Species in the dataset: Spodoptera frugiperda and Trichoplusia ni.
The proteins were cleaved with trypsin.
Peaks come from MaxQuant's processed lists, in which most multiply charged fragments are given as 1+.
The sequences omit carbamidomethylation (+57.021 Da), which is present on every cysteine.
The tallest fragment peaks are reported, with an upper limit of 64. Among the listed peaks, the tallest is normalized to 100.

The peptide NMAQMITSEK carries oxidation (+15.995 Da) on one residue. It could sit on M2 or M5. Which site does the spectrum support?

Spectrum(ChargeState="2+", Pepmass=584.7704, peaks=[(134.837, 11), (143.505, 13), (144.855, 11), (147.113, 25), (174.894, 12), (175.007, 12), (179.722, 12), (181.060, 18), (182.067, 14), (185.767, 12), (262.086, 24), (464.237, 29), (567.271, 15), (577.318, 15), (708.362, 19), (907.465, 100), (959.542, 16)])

The ion evidence from b2 at 262.086, y6 at 708.362 and y8 at 907.465 matches a modified M2 and not a modification on M5. Position of the modification: M2. Written out: NM[Oxidation]AQMITSEK.

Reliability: 0.99
Ion assignments: [(907.465, "y8"), (464.237, "y4"), (147.113, "y1"), (262.086, "b2"), (708.362, "y6"), (577.318, "y5")]